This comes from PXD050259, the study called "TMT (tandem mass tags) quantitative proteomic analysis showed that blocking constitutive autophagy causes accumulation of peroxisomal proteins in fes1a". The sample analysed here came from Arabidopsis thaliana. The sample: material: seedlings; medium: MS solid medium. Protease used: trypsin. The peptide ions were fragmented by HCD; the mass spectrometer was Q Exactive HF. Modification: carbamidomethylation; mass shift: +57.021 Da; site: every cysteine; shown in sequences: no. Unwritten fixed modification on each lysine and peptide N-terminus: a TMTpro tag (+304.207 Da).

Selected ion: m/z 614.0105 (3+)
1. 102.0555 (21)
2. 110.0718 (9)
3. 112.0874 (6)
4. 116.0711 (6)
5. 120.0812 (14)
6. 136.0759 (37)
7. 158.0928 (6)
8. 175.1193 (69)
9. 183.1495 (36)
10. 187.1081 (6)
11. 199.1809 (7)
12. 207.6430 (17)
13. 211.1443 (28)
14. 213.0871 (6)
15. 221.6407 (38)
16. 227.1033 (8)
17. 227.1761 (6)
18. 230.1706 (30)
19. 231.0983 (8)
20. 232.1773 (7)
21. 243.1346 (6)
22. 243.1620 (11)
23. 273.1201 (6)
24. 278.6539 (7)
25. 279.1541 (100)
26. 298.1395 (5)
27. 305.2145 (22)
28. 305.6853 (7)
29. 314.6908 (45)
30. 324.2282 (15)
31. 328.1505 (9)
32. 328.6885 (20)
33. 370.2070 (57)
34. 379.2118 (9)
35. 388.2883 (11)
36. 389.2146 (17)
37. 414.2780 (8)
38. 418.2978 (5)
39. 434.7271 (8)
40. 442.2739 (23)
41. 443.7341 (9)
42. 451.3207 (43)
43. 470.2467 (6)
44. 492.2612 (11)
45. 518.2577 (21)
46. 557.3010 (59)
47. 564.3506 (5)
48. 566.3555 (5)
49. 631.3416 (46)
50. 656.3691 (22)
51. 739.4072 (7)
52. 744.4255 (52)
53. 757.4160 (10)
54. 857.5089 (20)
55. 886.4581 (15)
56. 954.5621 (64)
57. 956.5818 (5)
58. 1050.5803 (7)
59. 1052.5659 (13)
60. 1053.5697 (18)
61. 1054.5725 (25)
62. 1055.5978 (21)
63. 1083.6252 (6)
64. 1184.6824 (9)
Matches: {"HDVTEPLLIEVDR": "high"}
PTMs: only the fixed ones
Chemical formula: C75[13C]7H135N19[15N]2O26
Precursor mass error: +1.8 ppm
Matched intensity: 71%
Source protein: UDP-glucuronic acid decarboxylase 3 (UXS3, Q9FIE8)
Measured neutral mass: 1839.010 Da
Explained peaks: 175.1193 y1, 389.2146 y3, 518.2577 y4, 631.3416 y5, 744.4255 y6, 857.5089 y7, 954.5621 y8, 442.2739 b1, 221.6407 b1++, 557.3010 b2, 279.1541 b2++, 656.3691 b3, 328.6885 b3++, 757.4160 b4, 379.2118 b4++, 886.4581 b5, 443.7341 b5++, 492.2612 b6++, 158.0928 y1-NH3, 273.1201 y2-NH3, 739.4072 b4-H2O, 370.2070 b4-H2O++, 434.7271 b5-H2O++, 414.2780 a1, 183.1495 internal-PL-CO, 199.1809 internal-LL-CO, 211.1443 internal-PL, 213.0871 internal-TE-H2O, 227.1033 internal-EP, 227.1761 internal-LL, 231.0983 internal-TE, 243.1346 internal-IE, 324.2282 internal-PLL, 328.1505 internal-TEP, 566.3555 internal-PLLIE, 102.0555 Imm-E, 110.0718 Imm-H, 112.0874 Imm-R-NH3, 305.2145 intact tag